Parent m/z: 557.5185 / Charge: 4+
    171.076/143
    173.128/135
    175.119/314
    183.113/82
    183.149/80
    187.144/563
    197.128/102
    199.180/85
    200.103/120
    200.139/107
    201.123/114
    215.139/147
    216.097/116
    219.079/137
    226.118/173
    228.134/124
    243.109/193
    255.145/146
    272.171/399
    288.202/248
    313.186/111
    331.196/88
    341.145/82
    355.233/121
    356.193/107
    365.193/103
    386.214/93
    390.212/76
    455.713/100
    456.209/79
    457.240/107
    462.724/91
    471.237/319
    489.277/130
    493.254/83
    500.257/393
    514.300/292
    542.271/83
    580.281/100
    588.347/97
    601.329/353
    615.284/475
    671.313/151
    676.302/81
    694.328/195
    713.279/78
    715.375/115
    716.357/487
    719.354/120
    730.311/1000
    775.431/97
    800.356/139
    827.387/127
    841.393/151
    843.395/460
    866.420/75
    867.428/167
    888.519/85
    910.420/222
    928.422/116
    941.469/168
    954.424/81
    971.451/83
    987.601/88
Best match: NLHQSNFSLSGAQIDDNNPR, confident, 99%
PTMs: none; Chemical formula: C92H143N31O34; Mass error: +1.6 ppm; Cleavages seen: 15 of 19; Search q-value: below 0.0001; Measured neutral mass: 2226.045 Da
Annotation: y1 175.119; y2 272.171; y3 386.214; y4 500.257; y5 615.284; y6 730.311; y7 843.395; y8 971.451; b2 228.134; b3 365.193; b4 493.254; b5 580.281; b6 694.328; b7 841.393; b8 928.422; y2-NH3 255.145; y6-NH3 713.279; y8-NH3 954.424; b8-H2O 910.420; b8-H2O²⁺ 455.713; a2 200.139; int(SL-CO) 173.128; int(SL-H2O) 183.113; int(AQ) 200.103; int(SL) 201.123; int(QS) 216.097; int(AQI) 313.186

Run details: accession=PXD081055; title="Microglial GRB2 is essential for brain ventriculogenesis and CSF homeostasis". The sample was sourced from Mus musculus. Sample details: material: whole brain; genotype: microglia-specific Grb2 knockout (Cx3cr1-Cre Grb2 fl/fl); health: hydrocephalus. Proteolysis was carried out with trypsin. Instrument: Q Exactive Plus (fragmentation by HCD).